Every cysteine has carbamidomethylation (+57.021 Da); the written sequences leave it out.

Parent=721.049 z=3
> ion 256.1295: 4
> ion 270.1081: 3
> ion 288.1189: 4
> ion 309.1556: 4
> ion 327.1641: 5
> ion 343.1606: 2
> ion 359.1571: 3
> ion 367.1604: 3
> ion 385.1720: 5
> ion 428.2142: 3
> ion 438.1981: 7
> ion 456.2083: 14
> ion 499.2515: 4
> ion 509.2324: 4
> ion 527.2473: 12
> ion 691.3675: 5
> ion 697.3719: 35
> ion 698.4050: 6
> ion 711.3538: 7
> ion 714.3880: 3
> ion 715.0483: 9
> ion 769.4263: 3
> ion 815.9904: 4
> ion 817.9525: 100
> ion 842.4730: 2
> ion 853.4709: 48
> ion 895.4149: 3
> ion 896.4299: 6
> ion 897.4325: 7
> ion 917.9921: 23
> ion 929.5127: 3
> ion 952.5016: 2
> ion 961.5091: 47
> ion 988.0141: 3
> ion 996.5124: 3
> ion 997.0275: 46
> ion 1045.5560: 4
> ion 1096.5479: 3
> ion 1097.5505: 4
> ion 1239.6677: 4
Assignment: APASEAPAARPAAASGSPAELLR, fairly high
Molecular formula: C92H153N29O31 | Calculated monoisotopic mass: 2160.1287 Da | Matched intensity: 88% | Bond coverage: 10 of 22 | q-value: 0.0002 | Source protein: General secretion pathway protein E, N-terminal domain protein (MXAN_4667, Q1D3E0) | Protein positions: 192-214 | Protein's organism: Myxococcus xanthus | Observed mass: 2160.125 Da | Peptide ends: one end was not made by the enzyme
Peak assignments:
256.1295 → int(PAS)
270.1081 → int(ASE-18)
288.1189 → int(ASE)
309.1556 → b4-18
327.1641 → b4
359.1571 → int(ASEA)
385.1720 → int(PASE)
428.2142 → a5
438.1981 → b5-18
456.2083 → b5
499.2515 → a6
509.2324 → b6-18
527.2473 → b6
697.3719 → y22^3
715.0483 → p-18^3
769.4263 → y16^2
817.9525 → y17^2
842.4730 → y8
853.4709 → y18^2
917.9921 → y19^2
929.5127 → y9
952.5016 → y20-18^2
961.5091 → y20^2
988.0141 → y21-18^2
997.0275 → y21^2
1045.5560 → y22^2
1239.6677 → y13

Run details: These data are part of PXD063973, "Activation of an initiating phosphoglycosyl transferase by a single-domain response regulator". The sample material stems from Myxococcus xanthus DK 1622. Experimental condition: strain: DK1622 background; material: cells. The peptides come from proteins digested with trypsin. Instrument = Orbitrap Exploris 480; fragmentation = HCD.